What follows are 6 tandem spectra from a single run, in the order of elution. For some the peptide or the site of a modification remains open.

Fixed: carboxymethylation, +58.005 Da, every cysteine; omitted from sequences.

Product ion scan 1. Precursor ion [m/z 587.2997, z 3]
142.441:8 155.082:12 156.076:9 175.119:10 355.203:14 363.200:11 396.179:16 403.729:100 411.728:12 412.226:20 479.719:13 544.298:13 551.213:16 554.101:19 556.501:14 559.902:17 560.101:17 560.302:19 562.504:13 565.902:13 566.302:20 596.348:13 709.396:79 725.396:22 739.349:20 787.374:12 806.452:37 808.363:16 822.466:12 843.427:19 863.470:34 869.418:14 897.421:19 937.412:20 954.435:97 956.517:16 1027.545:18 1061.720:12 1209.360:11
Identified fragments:
175.119	y_1 +R
596.348	y_6
709.396	y_7 +P[+15.9949]
355.203	y_7^2
806.452	y_8 +P
403.729	y_8^2
863.470	y_9 +G
739.349	b_8
897.421	b_10 +SA
954.435	b_11 +G
566.302	y_13-H2O^2
808.363	b_9-H2O
937.412	b_11-NH3
869.418	a_10
155.082	int. GP
Candidate peptides: {"RGPNGEAGSAGPP[+15.9949]GPPGLR": "less likely, 35%", "none of these": "more likely than not, 65%"}

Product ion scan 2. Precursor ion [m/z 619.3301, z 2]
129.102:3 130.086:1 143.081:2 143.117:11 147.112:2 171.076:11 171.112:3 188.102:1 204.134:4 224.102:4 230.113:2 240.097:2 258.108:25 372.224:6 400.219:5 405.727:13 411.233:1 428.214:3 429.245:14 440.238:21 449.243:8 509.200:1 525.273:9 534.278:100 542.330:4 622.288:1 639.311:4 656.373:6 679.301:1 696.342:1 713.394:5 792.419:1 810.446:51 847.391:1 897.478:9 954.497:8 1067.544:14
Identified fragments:
147.112	y_1 +K
204.134	y_2 +G
372.224	y_4 +PA
429.245	y_5 +G
542.330	y_6 +I
656.373	y_7 +N
713.394	y_8 +G
810.446	y_9 +P
405.727	y_9^2
897.478	y_10 +S
449.243	y_10^2
954.497	y_11 +G
1067.544	y_12 +P[+15.9949]
534.278	y_12^2
171.112	b_2 +GL
428.214	b_5 +P[+15.9949]GS
129.102	y_1-H2O
130.086	y_1-NH3
440.238	y_10-H2O^2
679.301	b_8-NH3
143.117	a_2
400.219	a_5
143.081	int. P[+15.9949]G-CO
171.076	int. P[+15.9949]G
240.097	int. P[+15.9949]GS-H2O
258.108	int. P[+15.9949]GS
Candidate peptides: {"GLP[+15.9949]GSPGNIGPAGK": "highly likely, 90%"}
Taxon: Homo sapiens
Order not shown by the fragments: G1-L2, P11-A12

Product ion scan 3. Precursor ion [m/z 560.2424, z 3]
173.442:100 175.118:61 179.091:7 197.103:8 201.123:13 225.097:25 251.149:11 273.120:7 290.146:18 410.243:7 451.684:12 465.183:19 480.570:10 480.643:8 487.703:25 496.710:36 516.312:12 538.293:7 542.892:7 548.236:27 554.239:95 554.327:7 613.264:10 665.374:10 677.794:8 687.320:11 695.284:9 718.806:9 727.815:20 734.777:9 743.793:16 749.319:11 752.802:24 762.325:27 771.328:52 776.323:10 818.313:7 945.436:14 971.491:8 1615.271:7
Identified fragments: nothing assigned
Candidate peptides: no confident match

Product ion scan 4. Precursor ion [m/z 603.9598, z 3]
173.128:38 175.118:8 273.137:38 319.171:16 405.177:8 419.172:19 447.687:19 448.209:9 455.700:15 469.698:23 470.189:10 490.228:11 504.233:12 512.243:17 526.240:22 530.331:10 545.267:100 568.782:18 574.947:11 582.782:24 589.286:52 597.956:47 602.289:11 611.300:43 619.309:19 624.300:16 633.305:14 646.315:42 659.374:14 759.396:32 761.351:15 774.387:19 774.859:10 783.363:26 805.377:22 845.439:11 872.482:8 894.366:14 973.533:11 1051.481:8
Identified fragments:
175.118	y_1 +R
319.171	y_3 +GS
448.209	y_4 +E
545.267	y_5 +P
273.137	y_5^2
646.315	y_6 +T
759.396	y_7 +L
872.482	y_8 +L
973.533	y_9 +T
805.377	y_14^2
574.947	y_15^3 +L
1051.481	b_9
173.128	a_2
597.956	prec-H2O^3
Candidate peptides: {"SLNNQIETLLTPEGSR, carrying a calcium ion in place of two protons (+37.947 Da) at an undetermined site": "highly likely, 90%"}
Taxon: Homo sapiens

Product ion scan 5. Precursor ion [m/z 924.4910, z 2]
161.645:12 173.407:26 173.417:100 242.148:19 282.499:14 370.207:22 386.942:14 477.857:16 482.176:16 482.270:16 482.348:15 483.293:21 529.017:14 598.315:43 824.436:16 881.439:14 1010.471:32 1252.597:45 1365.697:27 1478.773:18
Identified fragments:
881.439	y_7
1010.471	y_8 +E
1252.597	y_10 +EI
1365.697	y_11 +I
1478.773	y_12 +I
242.148	b_2 +IQ
370.207	b_3 +Q
483.293	b_4 +I
Candidate peptides: {"IQQIIEIEDTFETLR": "highly likely, 90%"}
Taxon: Homo sapiens
Order not shown by the fragments: I1-Q2, E6-I7, D9-R15

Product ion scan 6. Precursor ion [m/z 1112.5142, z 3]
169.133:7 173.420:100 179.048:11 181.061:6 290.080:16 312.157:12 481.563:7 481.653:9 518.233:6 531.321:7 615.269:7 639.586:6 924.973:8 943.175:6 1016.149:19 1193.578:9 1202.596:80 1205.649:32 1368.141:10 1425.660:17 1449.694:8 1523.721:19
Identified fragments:
531.321	y_5
1205.649	y_11
1449.694	y_13 +ED
924.973	y_17^2
1202.596	y_22^2
1368.141	y_25^2 +CGI
1425.660	y_26^2 +D
1523.721	y_28^2 +PV
1016.149	y_28^3
290.080	b_2 +CQ
1193.578	y_22-H2O^2
Candidate peptides: {"CQPVDCGIPESIEN[+0.9840]GKVEDPESTLFGSVIR": "more likely than not, 80%", "none of these": "less likely, 20%"}

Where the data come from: Species of origin: Homo sapiens. Digestion was done with trypsin. The instrument used was Orbitrap Fusion.